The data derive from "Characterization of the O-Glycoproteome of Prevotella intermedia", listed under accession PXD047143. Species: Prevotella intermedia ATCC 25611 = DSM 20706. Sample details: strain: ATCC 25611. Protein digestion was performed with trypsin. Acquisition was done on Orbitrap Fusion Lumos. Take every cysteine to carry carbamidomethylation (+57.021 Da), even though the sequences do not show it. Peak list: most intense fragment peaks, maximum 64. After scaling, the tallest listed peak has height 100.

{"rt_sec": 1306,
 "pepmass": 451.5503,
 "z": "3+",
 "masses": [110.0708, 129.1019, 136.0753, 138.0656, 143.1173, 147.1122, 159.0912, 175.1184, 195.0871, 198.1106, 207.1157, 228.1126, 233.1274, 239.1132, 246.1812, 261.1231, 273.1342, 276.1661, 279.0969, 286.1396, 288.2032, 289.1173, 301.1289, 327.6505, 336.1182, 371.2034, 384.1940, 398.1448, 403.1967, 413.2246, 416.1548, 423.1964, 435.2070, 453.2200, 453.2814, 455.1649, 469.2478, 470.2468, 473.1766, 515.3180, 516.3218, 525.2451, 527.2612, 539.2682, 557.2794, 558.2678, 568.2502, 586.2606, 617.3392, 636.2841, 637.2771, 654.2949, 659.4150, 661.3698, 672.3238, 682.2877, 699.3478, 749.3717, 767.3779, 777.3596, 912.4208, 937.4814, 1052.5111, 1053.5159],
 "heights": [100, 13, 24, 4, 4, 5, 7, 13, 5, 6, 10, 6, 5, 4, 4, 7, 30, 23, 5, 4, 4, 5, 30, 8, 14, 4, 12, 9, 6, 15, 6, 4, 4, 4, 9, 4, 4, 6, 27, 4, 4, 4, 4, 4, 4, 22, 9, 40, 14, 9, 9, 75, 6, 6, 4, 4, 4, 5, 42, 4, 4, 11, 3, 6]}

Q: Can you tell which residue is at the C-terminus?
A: That is arginine (R).

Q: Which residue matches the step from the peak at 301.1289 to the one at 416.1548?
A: The interval measures 115.0259 and matches aspartate (D), residue mass 115.0269.

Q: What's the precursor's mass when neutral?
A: Computed: 1351.629 Da. Method: (m/z − 1.00728) × 3.

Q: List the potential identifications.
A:
  HYDGLLN(-nh3)SGHTR, probability 0.90

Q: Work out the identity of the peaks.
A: y1 = 175.1184; y2 = 276.1661; y3 = 413.2246; y3(2+) = 207.1157; y4 = 470.2468; y5 = 557.2794; y6 = 654.2949; y6(2+) = 327.6505; y7 = 767.3779; y7(2+) = 384.1940; y9 = 937.4814; y9(2+) = 469.2478; y10 = 1052.5111; b2 = 301.1289; b3 = 416.1548; b4 = 473.1766; b5 = 586.2606; b6 = 699.3478; y3-H2O(2+) = 198.1106; y4-NH3 = 453.2200; y5-H2O = 539.2682; y6-H2O = 636.2841; y7-H2O = 749.3717; b3-H2O = 398.1448; b4-H2O = 455.1649; b5-H2O = 568.2502; a2 = 273.1342; a5 = 558.2678; internal GH = 195.0871; internal HT = 239.1132; internal YD = 279.0969; internal DGL = 286.1396; internal YDG = 336.1182; imm H = 110.0708; imm Y = 136.0753